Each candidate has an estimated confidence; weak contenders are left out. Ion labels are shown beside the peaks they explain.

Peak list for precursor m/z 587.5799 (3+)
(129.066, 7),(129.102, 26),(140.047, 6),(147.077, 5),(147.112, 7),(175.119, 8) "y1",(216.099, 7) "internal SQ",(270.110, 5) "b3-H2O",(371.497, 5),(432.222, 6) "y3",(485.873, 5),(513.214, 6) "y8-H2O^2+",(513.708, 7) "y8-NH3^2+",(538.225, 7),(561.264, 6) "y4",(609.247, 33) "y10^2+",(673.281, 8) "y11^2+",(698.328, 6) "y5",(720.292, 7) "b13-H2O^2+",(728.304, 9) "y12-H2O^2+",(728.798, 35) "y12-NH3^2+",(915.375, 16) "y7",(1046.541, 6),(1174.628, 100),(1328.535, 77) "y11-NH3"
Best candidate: (+42.01)-ASSQQSSQGC(+57.02)HEQER (99%)
Theoretical neutral mass: 1759.7180 Da | Precursor error: -0.1 ppm | Explained intensity: 58% | Backbone bonds with an ion: 7 of 14 | From protein: dCMP deaminase (NEMVEDRAFT_v1g198805, A7RLD8) | Precursor neutral mass: 1759.718 Da

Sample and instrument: The specimen is from Nematostella vectensis. Proteolysis: trypsin. Source instrument: Q Exactive. Multiply charged fragments may be listed at their singly charged m/z, since the data were charge-deconvoluted.